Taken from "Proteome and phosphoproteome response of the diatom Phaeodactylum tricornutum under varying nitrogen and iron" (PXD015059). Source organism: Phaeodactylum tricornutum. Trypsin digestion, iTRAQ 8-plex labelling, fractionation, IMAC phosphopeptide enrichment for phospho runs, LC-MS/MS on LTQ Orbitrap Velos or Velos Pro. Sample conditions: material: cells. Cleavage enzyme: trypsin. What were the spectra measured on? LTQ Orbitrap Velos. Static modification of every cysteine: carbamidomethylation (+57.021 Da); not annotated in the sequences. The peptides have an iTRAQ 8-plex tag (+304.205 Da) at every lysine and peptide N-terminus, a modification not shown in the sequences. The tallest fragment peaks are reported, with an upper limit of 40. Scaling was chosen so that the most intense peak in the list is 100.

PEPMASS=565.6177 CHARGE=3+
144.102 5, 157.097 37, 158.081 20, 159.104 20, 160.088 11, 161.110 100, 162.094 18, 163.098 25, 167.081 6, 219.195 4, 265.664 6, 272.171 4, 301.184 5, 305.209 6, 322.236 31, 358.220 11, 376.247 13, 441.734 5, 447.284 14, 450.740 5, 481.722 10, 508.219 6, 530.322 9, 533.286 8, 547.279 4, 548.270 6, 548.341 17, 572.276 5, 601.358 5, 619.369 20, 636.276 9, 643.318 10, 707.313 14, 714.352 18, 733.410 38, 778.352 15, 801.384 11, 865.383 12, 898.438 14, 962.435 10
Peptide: AATANPSAAQEM(ox)GR - 99%
PTMs: oxidation on M12
Precursor error: -2.8 ppm
Matched intensity: 42%
Cleavages seen: 10 of 13
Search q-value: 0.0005
Protein match: ENTH domain-containing protein (PHATRDRAFT_bd1316, B7S413)
Position in protein: 28-41
Observed mass: 1693.831 Da
Residues whose order the peaks leave open: E11-R14
Identified fragments:
144.102 5 unknown, 157.097 37 unknown, 158.081 20 unknown, 159.104 20 unknown, 160.088 11 unknown, 161.110 100 unknown, 162.094 18 unknown, 163.098 25 unknown, 167.081 6 unknown, 219.195 4 unknown, 265.664 6 unknown, 272.171 4 unknown, 301.184 5 unknown, 305.209 6 unknown, 322.236 31 unknown, 358.220 11 unknown, 376.247 13 b1, 441.734 5 unknown, 447.284 14 b2, 450.740 5 unknown, 481.722 10 y9^2, 508.219 6 y4, 530.322 9 b3-H2O, 533.286 8 unknown, 547.279 4 unknown, 548.270 6 unknown, 548.341 17 b3, 572.276 5 y5-CH4SO, 601.358 5 b4-H2O, 619.369 20 b4, 636.276 9 y5, 643.318 10 y6-CH4SO, 707.313 14 y6, 714.352 18 y7-CH4SO, 733.410 38 b5, 778.352 15 y7, 801.384 11 y8-CH4SO, 865.383 12 y8, 898.438 14 y9-CH4SO, 962.435 10 y9